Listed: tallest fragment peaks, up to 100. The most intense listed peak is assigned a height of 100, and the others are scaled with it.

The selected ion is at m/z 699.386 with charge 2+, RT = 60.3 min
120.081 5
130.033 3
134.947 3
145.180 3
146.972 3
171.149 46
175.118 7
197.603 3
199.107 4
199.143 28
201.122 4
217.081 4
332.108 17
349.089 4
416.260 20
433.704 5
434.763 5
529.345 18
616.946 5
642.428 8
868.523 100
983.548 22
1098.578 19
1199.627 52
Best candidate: VVTDDPELIAVAR
Confidence: almost certain
Backbone bonds with an ion: 8 of 12 | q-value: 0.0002 | From protein: YfhO family protein (THSYN_28800, A0A2K8UG36) | Taxon: Candidatus Thiodictyon | Residues whose order the peaks leave open: P6-E7, A10-A12
Peak identities: 175.12 is y1+ +R | 416.26 is y4+ +AVA | 529.35 is y5+ +I | 642.43 is y6+ +L | 868.52 is y8+ +PE | 434.76 is y8++ | 983.55 is y9+ +D | 1098.58 is y10+ +D | 1199.63 is y11+ +T | 199.14 is b2+ +VV | 171.15 is a2+ | 201.12 is internal VT | 217.08 is internal TD | 332.11 is internal TDD

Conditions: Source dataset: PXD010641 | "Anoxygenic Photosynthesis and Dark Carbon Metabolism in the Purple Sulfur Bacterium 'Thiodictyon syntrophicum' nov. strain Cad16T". Species sampled: Candidatus Thiodictyon syntrophicum str. Cad16. Purple sulfur bacterium str. Cad16T cultures were incubated in dialysis bags in the Lake Cadagno chemocline for three months. Samples were taken during day (light) and night (dark) to compare the proteome by label-free quantitative proteomics. Experimental condition: strain: Cad16T; genome: GCA_002813775.1; material: cells from in situ dialysis bag culture; medium: autotrophic Pfennig's medium II; setting: Lake Cadagno chemocline, in situ. The digesting enzyme was trypsin. Fragmentation: HCD; instrument: Q Exactive.